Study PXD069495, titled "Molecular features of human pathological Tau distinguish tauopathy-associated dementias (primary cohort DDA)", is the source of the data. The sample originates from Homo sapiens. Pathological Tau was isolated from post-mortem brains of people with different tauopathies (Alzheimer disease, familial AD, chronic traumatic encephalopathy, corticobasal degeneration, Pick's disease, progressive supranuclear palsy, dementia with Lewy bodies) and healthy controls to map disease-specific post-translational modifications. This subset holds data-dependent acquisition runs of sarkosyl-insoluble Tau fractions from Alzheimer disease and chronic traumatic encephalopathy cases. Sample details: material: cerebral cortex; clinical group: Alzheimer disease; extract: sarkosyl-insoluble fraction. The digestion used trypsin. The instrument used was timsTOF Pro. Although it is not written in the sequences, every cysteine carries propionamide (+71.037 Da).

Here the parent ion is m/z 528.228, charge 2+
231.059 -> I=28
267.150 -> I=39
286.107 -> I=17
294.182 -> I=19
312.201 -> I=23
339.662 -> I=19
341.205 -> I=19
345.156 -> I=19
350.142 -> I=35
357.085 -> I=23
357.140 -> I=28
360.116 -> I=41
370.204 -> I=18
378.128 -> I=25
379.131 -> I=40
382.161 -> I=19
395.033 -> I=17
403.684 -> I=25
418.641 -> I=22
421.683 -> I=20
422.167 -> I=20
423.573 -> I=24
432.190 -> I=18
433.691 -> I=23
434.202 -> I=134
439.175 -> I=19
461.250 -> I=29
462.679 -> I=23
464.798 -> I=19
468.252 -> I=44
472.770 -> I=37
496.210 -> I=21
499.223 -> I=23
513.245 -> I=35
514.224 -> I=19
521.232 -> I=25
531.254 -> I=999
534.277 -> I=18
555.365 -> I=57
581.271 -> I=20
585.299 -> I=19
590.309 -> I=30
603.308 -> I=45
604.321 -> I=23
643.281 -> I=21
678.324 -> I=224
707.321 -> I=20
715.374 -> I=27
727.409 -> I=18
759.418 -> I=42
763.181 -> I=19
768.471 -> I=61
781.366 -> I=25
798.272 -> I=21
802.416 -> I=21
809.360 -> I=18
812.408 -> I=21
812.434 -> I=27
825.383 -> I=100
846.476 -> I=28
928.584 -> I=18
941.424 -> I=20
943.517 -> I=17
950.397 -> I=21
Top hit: DDFFPGSDR
Assignment confidence: near certain
Molecular formula: C46H62N12O17; Intensity explained: 55%; Cleavages seen: 4 of 8; Protein's organism: Homo sapiens; Peptide ends: one end was not made by the enzyme; Stretches of unproven order: G6-R9
What each peak is: 531.254: y5; 678.324: y6; 434.202: y4; 825.383: y7; 360.116: b3-18; 513.245: y5-18; 357.140: int. PGSD; 231.059: b2; 378.128: b3; 514.224: y5-17; 339.662: y6^2